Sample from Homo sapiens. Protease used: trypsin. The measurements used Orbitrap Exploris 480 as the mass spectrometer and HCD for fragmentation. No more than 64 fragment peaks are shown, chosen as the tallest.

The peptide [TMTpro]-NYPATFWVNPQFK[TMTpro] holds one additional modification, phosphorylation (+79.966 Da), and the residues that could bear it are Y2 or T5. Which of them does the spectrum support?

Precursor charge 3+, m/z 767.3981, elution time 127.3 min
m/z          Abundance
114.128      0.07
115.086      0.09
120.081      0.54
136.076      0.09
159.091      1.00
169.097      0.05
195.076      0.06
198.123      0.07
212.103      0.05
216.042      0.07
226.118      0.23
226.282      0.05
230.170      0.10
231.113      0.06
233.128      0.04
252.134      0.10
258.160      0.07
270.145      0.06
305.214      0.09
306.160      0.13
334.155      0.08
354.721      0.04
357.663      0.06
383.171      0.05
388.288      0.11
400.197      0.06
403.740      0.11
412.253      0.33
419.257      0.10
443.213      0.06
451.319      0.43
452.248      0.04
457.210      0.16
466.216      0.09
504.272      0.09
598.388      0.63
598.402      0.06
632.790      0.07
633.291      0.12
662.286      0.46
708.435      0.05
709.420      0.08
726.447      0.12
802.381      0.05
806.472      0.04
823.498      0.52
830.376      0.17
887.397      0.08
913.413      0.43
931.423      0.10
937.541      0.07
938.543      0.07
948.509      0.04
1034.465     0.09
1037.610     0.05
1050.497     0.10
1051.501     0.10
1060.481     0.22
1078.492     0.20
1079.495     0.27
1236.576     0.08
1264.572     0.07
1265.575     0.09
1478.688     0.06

The peptide is [TMTpro]-NY[Phospho]PATFWVNPQFK[TMTpro]; the site is Y2. ion(s): b2 at 662.286 and b4 at 830.376 | fits: Y2 | does not fit: T5.

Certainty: 99%
Fragment matches:
y1: 451.319
y2: 598.388
y3: 726.447
y4: 823.498
y4++: 412.253
y5: 937.541
b1: 419.257
b2: 662.286
b4: 830.376
b5: 931.423
b6: 1078.492
b7: 1264.572
y3-H2O: 708.435
y3-NH3: 709.420
y4-NH3: 806.472
y4-NH3++: 403.740
b5-H2O: 913.413
b6-H2O: 1060.481
a4: 802.381
a6: 1050.497
a7: 1236.576
int. PA: 169.097
int. PQ-CO: 198.123
int. NP: 212.103
int. PQ: 226.118
int. PAT-H2O: 252.134
int. PAT: 270.145
int. FW-CO: 306.160
int. FW: 334.155
int. WVN: 400.197
imm(F): 120.081
imm(Y): 136.076
imm(W): 159.091
imm(Y(ph)): 216.042
intact tag: 305.214
y5 M+1: 938.543
a6 M+1: 1051.501
b7 M+1: 1265.575